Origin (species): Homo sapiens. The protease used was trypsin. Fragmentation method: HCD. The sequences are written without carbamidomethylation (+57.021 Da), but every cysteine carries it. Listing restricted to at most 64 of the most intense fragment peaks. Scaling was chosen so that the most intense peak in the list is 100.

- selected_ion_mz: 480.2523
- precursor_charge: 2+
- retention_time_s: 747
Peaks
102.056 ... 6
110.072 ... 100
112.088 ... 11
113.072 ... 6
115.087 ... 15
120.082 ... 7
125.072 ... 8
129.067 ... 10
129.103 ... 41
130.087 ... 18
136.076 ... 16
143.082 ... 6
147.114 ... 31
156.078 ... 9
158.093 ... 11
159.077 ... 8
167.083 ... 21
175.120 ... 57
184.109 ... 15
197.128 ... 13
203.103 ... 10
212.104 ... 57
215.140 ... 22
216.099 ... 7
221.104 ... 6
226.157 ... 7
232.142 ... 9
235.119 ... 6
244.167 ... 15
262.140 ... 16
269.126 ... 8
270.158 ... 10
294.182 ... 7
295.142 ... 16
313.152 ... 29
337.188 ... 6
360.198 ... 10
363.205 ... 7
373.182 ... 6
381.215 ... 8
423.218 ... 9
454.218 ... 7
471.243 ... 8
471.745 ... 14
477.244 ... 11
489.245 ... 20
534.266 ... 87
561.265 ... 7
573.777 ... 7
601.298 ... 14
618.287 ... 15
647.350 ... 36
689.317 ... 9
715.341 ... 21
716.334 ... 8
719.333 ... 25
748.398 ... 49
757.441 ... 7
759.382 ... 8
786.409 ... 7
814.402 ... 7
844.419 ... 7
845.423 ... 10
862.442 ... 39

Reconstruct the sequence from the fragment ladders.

Neutral mass 958.490 Da (precursor m/z 480.2523, 2+).

y series read C-terminus first; origin at water plus a proton (19.018):
y1 175.120: +156.102 = R
y? 477.244: +302.124 = a stretch that the mass alone does not identify
y? 534.266: +57.022 = G
y? 647.350: +113.084 = L/I
y? 748.398: +101.048 = T
y? 862.442: +114.044 = N
From the last y ion to the intact peptide (MH+): 97.06 = P

b series from the N-terminal end, starting value H+ (1.007):
b2 212.104: +211.097 = a gap that may be N + P (this step gives no order)
b3 313.152: +101.048 = T

The steps fix PNTLG[302.124 Da]R, where a mass stands for residues that they leave open. L is written for L/I.

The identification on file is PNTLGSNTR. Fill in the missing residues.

302.124 Da is SNT, whose residues add up to 302.123.
Whole peptide: calculated 958.483 Da, measured 958.490.

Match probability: 0.99
Labelled peaks: 534.266 -> y5 | 212.104 -> b2 | 175.120 -> y1 | 748.398 -> y7 | 862.442 -> y8 | 647.350 -> y6 | 313.152 -> b3 | 295.142 -> b3-H2O | 184.109 -> a2 | 112.088 -> imm R-NH3 | 158.093 -> y1-NH3 | 477.244 -> y4 | 845.423 -> y8-NH3 | 471.243 -> precursor-H2O^2 | 373.182 -> y3-NH3